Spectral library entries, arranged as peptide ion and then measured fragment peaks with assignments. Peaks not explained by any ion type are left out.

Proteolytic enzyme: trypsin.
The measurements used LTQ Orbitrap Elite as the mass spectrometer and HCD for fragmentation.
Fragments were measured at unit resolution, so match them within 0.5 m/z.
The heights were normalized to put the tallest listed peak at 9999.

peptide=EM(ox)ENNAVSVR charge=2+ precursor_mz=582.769
175.13   2558 [y1]
259.11   3781 [b2-H2O]
274.18   1017 [y2]
277.06   1291 [b2]
361.25   9999 [y3]
362.20   1237 [y3 M+1]
388.07   958 [b3-H2O]
460.32   4502 [y4]
461.34   1166 [y4 M+1]
502.26   478 [b4-H2O]
518.33   731 [y9^2+]
531.35   3764 [y5]
532.50   1324 [y5 M+1]
616.25   998 [b5-H2O]
645.40   3020 [y6]
646.38   826 [y6 M+1]
687.24   3044 [b6-H2O]
742.43   845 [y7-NH3]
759.42   2766 [y7]
760.39   1211 [y7 M+1]
870.51   568 [y8-H2O]
871.48   1343 [y8-NH3]
872.44   488 [y8-NH3 M+1]
888.52   4660 [y8]
889.54   2129 [y8 M+1]
Confidence: 99%

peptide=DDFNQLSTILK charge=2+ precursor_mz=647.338
120.10   9999 [imm(F)]
129.10   1315 [y1-H2O]
130.09   1422 [y1-NH3]
147.10   3076 [y1]
203.08   1794 [a2]
231.04   2671 [b2]
260.20   3579 [y2]
360.13   984 [b3-H2O]
373.18   918 [y3]
378.19   933 [b3]
474.34   2510 [y4]
492.25   1377 [b4]
561.35   7094 [y5]
562.35   981 [y5 M+1]
603.26   840 [b5-NH3]
620.27   1378 [b5]
674.51   6210 [y6]
675.41   1229 [y6 M+1]
733.38   1146 [b6]
784.59   461 [y7-H2O]
785.48   1328 [y7-NH3]
786.62   480 [y7-NH3 M+1]
802.54   4194 [y7]
803.49   1461 [y7 M+1]
899.62   1471 [y8-NH3]
916.57   5937 [y8]
917.50   1451 [y8 M+1]
1046.66   641 [y9-NH3]
1063.68   1134 [y9]
1064.65   608 [y9 M+1]
Confidence: 99%

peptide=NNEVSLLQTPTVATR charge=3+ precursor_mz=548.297
175.20   379 [y1]
201.24   897 [a2]
212.12   1040 [b2-NH3]
229.21   1726 [b2]
322.90   4419 [y6^2+]
341.21   687 [b3-NH3]
347.29   994 [y3]
358.25   1712 [b3]
373.26   603 [y7^2+]
428.48   1042 [y8-H2O^2+ or y4-H2O]
440.27   434 [b4-NH3]
446.38   1289 [y4]
457.29   795 [b4]
544.33   513 [b5]
584.87   829 [y11-H2O^2+]
626.47   619 [y6-H2O]
639.39   1388 [b6-H2O]
644.47   9999 [y6]
645.39   3049 [y6 M+1]
657.39   1119 [b6]
658.39   404 [b6 M+1]
745.51   3227 [y7]
746.49   1187 [y7 M+1]
770.46   605 [b7]
855.53   1622 [y8-H2O]
856.53   1009 [y8-H2O M+1]
873.53   1380 [y8]
874.50   586 [y8 M+1]
968.59   514 [y9-H2O]
Confidence: 99%

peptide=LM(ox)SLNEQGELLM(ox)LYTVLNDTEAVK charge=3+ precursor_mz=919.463
246.35   1751 [y2]
261.14   2897 [b2]
317.18   1716 [y3]
445.35   1746 [y8^2+ or b8^2+]
623.00   2523 [b11^2+]
662.25   1830 [y6]
696.34   5037 [b12^2+]
753.33   2482 [b13^2+]
776.43   3899 [y7]
832.48   1846 [b7]
834.34   1940 [b14^2+]
876.12   4416 [b15-H2O^2+]
889.54   9999 [y8]
890.50   3622 [y8 M+1]
988.55   4899 [y9]
1018.55   3553 [b9]
1089.64   7950 [y10]
1090.67   2539 [y10 M+1]
1131.64   3962 [b10]
1234.67   1754 [y11-H2O]
1252.60   4719 [y11]
1253.69   1838 [y11 M+1]
1365.90   2131 [y12]
1374.70   1731 [b12-NH3]
Confidence: 99%

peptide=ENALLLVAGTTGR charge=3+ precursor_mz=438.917
175.12   775 [y1]
226.12   745 [b2-H2O]
232.15   635 [y2]
244.10   417 [b2]
297.14   1543 [b3-H2O]
315.16   1745 [b3]
333.23   1434 [y3]
410.20   2136 [b4-H2O]
428.25   1986 [b4]
429.30   513 [b4 M+1]
434.27   1693 [y4]
473.27   1493 [y5-H2O]
491.31   8559 [y5]
492.30   1677 [y5 M+1]
523.34   1516 [b5-H2O]
524.27   1651 [b5-NH3]
525.25   601 [b5-NH3 M+1]
541.33   2461 [b5]
542.28   832 [b5 M+1]
562.34   9999 [y6]
563.32   2481 [y6 M+1]
636.42   406 [b6-H2O]
654.40   1634 [b6]
655.41   561 [b6 M+1]
661.36   2207 [y7]
662.36   622 [y7 M+1]
Confidence: 99%